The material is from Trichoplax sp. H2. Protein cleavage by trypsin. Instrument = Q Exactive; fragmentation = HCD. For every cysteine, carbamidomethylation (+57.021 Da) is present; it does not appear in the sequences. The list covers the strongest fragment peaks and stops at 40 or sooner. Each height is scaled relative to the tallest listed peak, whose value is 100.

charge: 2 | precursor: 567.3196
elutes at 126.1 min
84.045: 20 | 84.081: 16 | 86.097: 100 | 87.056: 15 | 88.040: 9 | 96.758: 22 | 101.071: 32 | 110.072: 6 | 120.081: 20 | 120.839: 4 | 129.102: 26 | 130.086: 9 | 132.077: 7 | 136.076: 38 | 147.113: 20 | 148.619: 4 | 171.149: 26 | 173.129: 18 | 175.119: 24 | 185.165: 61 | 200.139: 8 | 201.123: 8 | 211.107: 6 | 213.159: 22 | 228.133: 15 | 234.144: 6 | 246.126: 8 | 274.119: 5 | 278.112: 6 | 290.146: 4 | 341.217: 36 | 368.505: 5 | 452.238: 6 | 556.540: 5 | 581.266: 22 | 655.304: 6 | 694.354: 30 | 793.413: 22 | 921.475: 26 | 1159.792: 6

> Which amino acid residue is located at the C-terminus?
Arginine [R].

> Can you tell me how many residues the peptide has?
9 residues.

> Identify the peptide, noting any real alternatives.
{"IVQVIYQDR": "very high, 99%"}

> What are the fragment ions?
| m/z | ion |
|---|---|
| 84.045 | Q-17 immonium |
| 86.097 | L/I immonium |
| 88.040 | D immonium |
| 101.071 | Q immonium |
| 136.076 | Y immonium |
| 175.119 | y1 |
| 185.165 | a2 |
| 200.139 | internal-VQ-28 |
| 213.159 | b2 |
| 228.133 | internal-VQ |
| 290.146 | y2 |
| 341.217 | b3 |
| 452.238 | y7-18^2+ |
| 581.266 | y4 |
| 694.354 | y5 |
| 793.413 | y6 |
| 921.475 | y7 |